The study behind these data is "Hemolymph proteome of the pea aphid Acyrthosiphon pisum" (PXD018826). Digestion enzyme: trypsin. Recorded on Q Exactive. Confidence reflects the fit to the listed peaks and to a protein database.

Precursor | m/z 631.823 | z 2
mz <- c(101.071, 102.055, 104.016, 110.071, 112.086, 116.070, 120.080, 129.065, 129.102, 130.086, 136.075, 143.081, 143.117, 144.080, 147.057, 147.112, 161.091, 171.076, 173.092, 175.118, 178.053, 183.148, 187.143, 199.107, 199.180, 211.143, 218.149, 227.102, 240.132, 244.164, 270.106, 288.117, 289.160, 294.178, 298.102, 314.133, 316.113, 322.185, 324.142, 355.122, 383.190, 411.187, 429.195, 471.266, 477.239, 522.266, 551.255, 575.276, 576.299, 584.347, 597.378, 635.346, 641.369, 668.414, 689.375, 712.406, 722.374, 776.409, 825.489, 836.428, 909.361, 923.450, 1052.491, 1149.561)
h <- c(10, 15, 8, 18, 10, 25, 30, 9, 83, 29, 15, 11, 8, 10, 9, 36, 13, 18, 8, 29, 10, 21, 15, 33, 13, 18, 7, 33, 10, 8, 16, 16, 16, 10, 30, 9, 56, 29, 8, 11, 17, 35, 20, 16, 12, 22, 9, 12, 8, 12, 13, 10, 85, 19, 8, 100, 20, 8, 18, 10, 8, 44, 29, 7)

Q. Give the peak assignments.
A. E immonium = 102.055, R-NH3 immonium = 112.086, F immonium = 120.080, y1 = 175.118, a2 = 183.148, b2 = 211.143, internal PES = 314.133, y2 = 322.185, y4 = 522.266, y10 2+ = 575.276, y5 = 635.346, y6 = 722.374, y8 = 923.450, y9 = 1052.491

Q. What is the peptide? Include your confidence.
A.
1. LPESNSIAEFR [99%]

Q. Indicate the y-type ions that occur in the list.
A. y1, y2, y4, y5, y6, y8, y9 and y10.

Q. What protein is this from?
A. Fatty acid synthase (A0A8R2A2R4), residues 45 to 55; number of other genes with the same peptide: 4.